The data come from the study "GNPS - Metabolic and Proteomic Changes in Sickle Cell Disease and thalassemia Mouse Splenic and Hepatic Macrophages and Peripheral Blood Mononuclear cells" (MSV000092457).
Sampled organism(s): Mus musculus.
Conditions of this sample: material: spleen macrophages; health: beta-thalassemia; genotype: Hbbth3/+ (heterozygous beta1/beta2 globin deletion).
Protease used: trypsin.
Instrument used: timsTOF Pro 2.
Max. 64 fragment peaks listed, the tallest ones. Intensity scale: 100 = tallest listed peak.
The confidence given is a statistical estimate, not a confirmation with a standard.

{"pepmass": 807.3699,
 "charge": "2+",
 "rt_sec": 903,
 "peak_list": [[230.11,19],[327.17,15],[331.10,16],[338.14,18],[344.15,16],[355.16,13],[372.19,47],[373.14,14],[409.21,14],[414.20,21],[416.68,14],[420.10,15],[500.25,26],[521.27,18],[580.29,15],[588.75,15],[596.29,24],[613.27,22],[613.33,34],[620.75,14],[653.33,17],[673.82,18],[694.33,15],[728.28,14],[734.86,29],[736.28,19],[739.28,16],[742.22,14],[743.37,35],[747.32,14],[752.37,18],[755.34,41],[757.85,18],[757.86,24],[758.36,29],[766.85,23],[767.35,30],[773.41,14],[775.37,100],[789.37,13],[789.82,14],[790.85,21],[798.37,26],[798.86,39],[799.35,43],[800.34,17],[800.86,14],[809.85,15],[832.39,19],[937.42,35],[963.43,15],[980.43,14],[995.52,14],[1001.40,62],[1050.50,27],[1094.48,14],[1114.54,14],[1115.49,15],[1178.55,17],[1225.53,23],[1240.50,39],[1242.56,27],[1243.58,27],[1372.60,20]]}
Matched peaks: 521.27 is y4, 799.35 is y6 +M[Oxidation]M, 1001.40 is y8 +SD, 1242.56 is y10 +QL, 372.19 is b3 +NKE, 500.25 is b4 +Q, 613.33 is b5 +L, 1240.50 is b10, 620.75 is b10²⁺, 1050.50 is y9-CH4SO, 1178.55 is y10-CH4SO, 1225.53 is y10-NH3, 613.27 is y10-NH3²⁺, 355.16 is b3-NH3, 596.29 is b5-NH3, 775.37 is p-CH4SO²⁺, 798.37 is p-H2O²⁺, 798.86 is p-NH3²⁺, 1243.58 is y10 isotope
Proposed peptide: NKEQLSDM[Oxidation]MM[Oxidation]INK (more likely than not, 65%) / NKEQLSDMM[Oxidation]M[Oxidation]INK (less likely, 20%) / NKEQLSDM[Oxidation]M[Oxidation]MINK (less likely, 10%)
These differ only in where the modification sits.
Source protein: Ras GTPase-activating-like protein IQGAP1 (Iqgap1, Q9JKF1)
Location: 941-953
Taxon: Mus musculus
Observed mass: 1612.725 Da